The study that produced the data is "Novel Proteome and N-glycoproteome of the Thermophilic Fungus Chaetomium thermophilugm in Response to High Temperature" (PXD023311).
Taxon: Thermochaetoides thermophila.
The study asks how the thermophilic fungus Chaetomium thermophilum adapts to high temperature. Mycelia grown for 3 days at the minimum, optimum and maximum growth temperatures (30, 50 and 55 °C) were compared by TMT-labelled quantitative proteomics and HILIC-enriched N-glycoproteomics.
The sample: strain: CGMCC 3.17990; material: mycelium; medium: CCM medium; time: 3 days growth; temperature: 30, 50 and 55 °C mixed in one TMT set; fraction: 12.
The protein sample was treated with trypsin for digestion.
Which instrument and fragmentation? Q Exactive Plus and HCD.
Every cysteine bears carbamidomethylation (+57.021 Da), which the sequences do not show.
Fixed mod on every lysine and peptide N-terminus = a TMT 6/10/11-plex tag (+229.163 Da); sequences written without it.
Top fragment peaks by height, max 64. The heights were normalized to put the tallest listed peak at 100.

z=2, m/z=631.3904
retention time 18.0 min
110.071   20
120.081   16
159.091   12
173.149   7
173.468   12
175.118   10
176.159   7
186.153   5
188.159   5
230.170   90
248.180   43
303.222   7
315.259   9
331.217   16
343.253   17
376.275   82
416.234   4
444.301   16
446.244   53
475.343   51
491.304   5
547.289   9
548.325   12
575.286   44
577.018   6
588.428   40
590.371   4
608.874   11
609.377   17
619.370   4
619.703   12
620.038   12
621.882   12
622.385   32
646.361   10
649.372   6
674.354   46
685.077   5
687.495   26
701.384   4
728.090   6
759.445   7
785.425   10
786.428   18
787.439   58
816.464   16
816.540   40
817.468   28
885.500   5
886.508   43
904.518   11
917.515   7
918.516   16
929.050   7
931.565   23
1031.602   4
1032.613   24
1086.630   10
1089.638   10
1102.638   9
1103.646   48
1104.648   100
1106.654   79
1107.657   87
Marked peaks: 376.275 y1, 475.343 y2, 588.428 y3, 687.495 y4, 816.540 y5, 931.565 y6, 331.217 b1, 446.244 b2, 575.286 b3, 674.354 b4, 787.439 b5, 886.508 b6, 303.222 a1, 547.289 a3, 646.361 a4, 759.445 a5, 622.385 prec-H2O^2+, 230.170 cleaved tag
Putative peptide: TDEVLVK (near certain, 99%)
Chemical formula: C51[13C]8H102N10[15N]2O17
Monoisotopic mass: 1260.7695 Da
Intensity explained: 46%
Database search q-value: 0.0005
From protein: N(6)-L-threonylcarbamoyladenine synthase (CTHT_0067740, G0SGV8)
Measured neutral mass: 1260.766 Da
Residues the ladder does not order: none
Further peaks fit a co-eluting peptide: LTPEDVK [z=2] - 444.301 b2, 590.371 y3, 785.425 b5, 816.464 y5, 917.515 y6